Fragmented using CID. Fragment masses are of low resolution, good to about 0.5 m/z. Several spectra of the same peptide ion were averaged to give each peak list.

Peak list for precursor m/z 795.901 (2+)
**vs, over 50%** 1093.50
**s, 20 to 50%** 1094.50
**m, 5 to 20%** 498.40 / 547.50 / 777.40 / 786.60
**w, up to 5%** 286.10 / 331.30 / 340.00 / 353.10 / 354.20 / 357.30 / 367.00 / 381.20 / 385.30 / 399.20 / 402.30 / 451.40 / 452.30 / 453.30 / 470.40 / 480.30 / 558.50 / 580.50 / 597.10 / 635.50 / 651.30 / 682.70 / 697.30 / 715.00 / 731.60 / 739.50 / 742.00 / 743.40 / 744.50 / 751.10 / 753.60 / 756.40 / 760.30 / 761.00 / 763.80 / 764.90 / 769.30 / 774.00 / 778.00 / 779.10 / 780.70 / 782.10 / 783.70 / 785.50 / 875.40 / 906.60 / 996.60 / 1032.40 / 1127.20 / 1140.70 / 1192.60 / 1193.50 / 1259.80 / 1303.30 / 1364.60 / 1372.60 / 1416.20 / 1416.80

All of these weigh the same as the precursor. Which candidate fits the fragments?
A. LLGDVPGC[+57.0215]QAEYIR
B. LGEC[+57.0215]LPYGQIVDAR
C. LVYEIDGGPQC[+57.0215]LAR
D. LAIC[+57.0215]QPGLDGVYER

LLGDVPGC[+57.0215]QAEYIR, candidate A.

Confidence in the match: 99%
Interpreted peaks: {"y9+": 1093.50, "y9+ isotope": 1094.50, "b5+": 498.40, "y9++": 547.50, "y10++": 597.10, "y10+": 1192.60, "y3+": 451.40, "y8+": 996.60, "y12+": 1364.60, "b5-H2O+": 480.30, "b4+": 399.20, "y10+ isotope": 1193.50}